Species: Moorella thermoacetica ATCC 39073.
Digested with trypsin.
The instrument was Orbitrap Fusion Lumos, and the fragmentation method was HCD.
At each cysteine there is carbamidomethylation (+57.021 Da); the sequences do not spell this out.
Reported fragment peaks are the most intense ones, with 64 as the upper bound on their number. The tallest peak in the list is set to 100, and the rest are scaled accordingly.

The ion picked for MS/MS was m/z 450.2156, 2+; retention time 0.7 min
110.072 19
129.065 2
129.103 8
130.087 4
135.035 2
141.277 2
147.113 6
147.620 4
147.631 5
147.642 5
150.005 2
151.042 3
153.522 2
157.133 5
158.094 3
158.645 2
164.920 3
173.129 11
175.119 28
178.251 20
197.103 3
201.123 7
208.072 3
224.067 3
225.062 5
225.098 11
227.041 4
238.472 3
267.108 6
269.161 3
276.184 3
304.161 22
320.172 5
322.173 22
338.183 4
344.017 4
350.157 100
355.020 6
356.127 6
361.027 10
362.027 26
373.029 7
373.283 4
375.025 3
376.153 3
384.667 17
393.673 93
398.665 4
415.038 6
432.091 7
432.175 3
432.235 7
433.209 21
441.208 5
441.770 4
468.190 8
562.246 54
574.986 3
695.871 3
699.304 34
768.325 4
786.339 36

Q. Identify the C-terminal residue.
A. It is arginine (R).

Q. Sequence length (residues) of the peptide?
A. It has 7 residues.

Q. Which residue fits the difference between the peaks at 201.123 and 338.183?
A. Measured gap 137.060 versus residue mass 137.059: a match to histidine (H).

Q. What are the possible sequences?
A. ISHEEER
Match confidence: almost certain

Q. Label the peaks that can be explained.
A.
| m/z | ion |
|---|---|
| 110.072 | immonium H |
| 158.094 | y1-NH3 |
| 173.129 | a2 |
| 175.119 | y1 |
| 197.103 | internal SH-CO |
| 201.123 | b2 |
| 225.098 | internal SH |
| 267.108 | internal HE |
| 304.161 | y2 |
| 320.172 | b3-H2O |
| 338.183 | b3 |
| 350.157 | y5²⁺ |
| 384.667 | y6-H2O²⁺ |
| 393.673 | y6²⁺ |
| 433.209 | y3 |
| 441.208 | prec-H2O²⁺ |
| 562.246 | y4 |
| 699.304 | y5 |
| 768.325 | y6-H2O |
| 786.339 | y6 |

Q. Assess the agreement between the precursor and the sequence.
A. The calculated m/z comes out at 450.2145, for an error of +2.4 ppm.

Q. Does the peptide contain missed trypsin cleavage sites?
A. There are none.